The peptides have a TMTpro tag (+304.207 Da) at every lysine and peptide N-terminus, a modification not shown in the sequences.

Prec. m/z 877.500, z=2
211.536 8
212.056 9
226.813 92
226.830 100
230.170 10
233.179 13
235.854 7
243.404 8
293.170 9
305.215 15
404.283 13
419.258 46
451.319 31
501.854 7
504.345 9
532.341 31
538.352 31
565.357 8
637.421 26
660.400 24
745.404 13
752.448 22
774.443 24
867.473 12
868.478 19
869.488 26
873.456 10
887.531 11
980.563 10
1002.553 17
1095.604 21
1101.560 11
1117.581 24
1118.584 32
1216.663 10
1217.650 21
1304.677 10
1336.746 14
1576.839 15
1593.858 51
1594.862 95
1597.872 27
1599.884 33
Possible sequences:
* NLQNLDDVSK, 99%
Chemical formula: C63[13C]14H130N16[15N]4O25; Monoisotopic mass: 1752.9867 Da; Backbone bonds with an ion: 9 of 9; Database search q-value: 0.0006; Source protein: Peptidase C39-like domain-containing protein (Bd1053, Q6MP16); Protein positions: 199-208; Protein's organism: Bdellovibrio bacteriovorus; Measured neutral mass: 1752.985 Da; Stretches of unproven order: none
Peak assignments: b1 = 419.258, b7 isotope = 1118.584, y2 = 538.352, b2 = 532.341, y1 = 451.319, y3 = 637.421, b3 = 660.400, b7 = 1117.581, b4 = 774.443, y4 = 752.448, b6 = 1002.553, intact tag = 305.215, y5 = 867.473, b5 = 887.531, y6 = 980.563, a2 = 504.345

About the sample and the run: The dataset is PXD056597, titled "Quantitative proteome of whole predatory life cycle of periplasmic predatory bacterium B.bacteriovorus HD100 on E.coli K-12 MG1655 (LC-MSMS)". This sample is of Bdellovibrio bacteriovorus HD100 origin. Recorded for this sample: strain: HD100 and K-12 MG1655; material: cell pellet; genotype: wild type; medium: Ca/HEPES buffer. Cleaved with trypsin. Analysis was carried out on Orbitrap Fusion Lumos.